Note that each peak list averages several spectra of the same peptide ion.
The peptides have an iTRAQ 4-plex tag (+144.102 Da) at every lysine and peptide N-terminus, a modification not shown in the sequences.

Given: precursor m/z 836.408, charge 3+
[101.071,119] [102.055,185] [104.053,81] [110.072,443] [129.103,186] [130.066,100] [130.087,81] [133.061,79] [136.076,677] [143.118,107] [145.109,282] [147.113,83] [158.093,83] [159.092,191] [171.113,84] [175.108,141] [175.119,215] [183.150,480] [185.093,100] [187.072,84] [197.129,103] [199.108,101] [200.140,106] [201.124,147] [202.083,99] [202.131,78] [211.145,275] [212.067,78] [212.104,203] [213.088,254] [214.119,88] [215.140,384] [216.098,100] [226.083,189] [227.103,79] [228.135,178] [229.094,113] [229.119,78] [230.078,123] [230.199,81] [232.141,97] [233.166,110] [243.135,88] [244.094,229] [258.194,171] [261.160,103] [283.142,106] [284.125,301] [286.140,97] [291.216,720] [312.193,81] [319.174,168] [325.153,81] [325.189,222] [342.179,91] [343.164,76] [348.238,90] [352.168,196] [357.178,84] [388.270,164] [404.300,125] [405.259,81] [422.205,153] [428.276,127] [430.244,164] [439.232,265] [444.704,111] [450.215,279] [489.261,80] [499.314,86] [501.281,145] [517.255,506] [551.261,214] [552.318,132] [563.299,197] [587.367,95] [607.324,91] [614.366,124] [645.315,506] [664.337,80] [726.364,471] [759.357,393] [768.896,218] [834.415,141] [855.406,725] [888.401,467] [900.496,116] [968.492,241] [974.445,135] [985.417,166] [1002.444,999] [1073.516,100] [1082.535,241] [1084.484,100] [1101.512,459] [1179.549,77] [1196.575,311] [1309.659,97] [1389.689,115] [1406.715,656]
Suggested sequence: GWEQNENVPLNNIEYIMSGR
Confidence: firm, 99%
Alternative assignments: none
Elemental formula: C106[13C]3H167N30[15N]O35S | Calculated monoisotopic mass: 2506.2033 Da | Explained intensity: 65% | Stretches of unproven order: W2-E3
Fragment assignments: 101.071 is imm(Q) | 102.055 is imm(E) | 104.053 is imm(M) | 136.076 is imm(Y) | 145.109 is whole tag | 158.093 is y1-NH3 | 159.092 is imm(W) | 175.119 is y1 | 183.150 is internal PL-CO | 197.129 is internal VP | 200.140 is internal LN-CO | 202.131 is b1 | 211.145 is internal PL | 214.119 is internal NV | 215.140 is internal IE-CO | 216.098 is internal NE-CO | 226.083 is internal NE-H2O | 228.135 is internal LN | 229.094 is internal NN | 232.141 is y2 | 243.135 is internal IE | 244.094 is internal NE | 319.174 is y3 | 325.153 is internal ENV-H2O | 325.189 is internal PLN | 342.179 is internal LNN | 343.164 is internal ENV | 357.178 is internal NIE | 439.232 is internal PLNN | 450.215 is y4 | 489.261 is a3 | 517.255 is b3 | 552.318 is internal PLNNI | 563.299 is y5 | 645.315 is b4 | 664.337 is y17 3+ | 726.364 is y6 | 759.357 is b5 | 855.406 is y7 | 888.401 is b6 | 968.492 is y8 | 974.445 is a7 | 985.417 is b7-NH3 | 1002.444 is b7 | 1073.516 is a8 | 1082.535 is y9 | 1084.484 is b8-NH3 | 1101.512 is b8 | 1179.549 is y10-NH3 | 1196.575 is y10 | 1309.659 is y11 | 1389.689 is y12-NH3 | 1406.715 is y12

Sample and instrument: This one is from Plasmodium falciparum. Peptides were fragmented with HCD.